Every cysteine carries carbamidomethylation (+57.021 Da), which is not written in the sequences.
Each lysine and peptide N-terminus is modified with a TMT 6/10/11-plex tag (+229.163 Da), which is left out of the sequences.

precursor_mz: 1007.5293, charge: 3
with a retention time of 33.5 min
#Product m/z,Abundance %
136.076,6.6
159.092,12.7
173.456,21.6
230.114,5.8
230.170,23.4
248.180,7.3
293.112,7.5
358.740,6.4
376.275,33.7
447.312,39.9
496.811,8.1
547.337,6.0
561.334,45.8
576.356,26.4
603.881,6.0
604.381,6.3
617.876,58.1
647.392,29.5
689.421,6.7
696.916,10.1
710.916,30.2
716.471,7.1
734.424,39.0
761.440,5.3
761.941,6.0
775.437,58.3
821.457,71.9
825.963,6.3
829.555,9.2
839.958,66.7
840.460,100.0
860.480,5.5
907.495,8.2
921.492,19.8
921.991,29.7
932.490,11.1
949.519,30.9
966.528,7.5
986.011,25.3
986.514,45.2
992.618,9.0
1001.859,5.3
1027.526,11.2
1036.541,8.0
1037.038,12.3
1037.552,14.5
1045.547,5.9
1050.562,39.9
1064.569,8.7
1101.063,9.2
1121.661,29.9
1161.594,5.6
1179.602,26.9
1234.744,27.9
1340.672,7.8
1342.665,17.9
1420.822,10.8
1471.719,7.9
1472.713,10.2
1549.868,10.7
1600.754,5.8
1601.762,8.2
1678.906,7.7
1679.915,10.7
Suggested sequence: KELYELWEEYETQSSAEAK (prob. 0.99)
Formula: C128[13C]12H213N26[15N]3O44
Precursor mass error: +0.9 ppm
Intensity explained: 88%
Bonds covered: 17 of 18
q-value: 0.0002
Order taken from the database: K1-E2
Fragment assignments: 136.076 = imm Y; 159.092 = imm W; 230.114 = TQ internal; 230.170 = cleaved tag; 293.112 = YE internal; 358.740 = b2^2; 376.275 = y1; 447.312 = y2; 496.811 = b4^2; 561.334 = b5^2; 576.356 = y3; 617.876 = b6^2; 647.392 = y4; 710.916 = b7^2; 716.471 = b2; 734.424 = y5; 775.437 = b8^2; 821.457 = y6; 829.555 = b3; 839.958 = b9^2; 840.460 = b9^2 isotope; 921.492 = b10^2; 921.991 = b10^2 isotope; 932.490 = y7-NH3; 949.519 = y7; 986.011 = b11^2; 986.514 = b11^2 isotope; 992.618 = b4; 1001.859 = prec-NH3^3; 1027.526 = b12-H2O^2; 1036.541 = b12^2; 1037.038 = b12^2 isotope; 1050.562 = y8; 1121.661 = b5; 1161.594 = y9-H2O; 1179.602 = y9; 1234.744 = b6; 1342.665 = y10; 1420.822 = b7; 1471.719 = y11; 1472.713 = y11 isotope; 1549.868 = b8; 1600.754 = y12; 1601.762 = y12 isotope; 1678.906 = b9; 1679.915 = b9 isotope

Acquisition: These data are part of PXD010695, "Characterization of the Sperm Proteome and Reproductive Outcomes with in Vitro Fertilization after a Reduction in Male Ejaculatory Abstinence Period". Sample species: Homo sapiens. Experimental condition: material: sperm from semen; clinical group: normal. Proteolytic enzyme: trypsin. Recorded with HCD fragmentation (instrument: Orbitrap Fusion).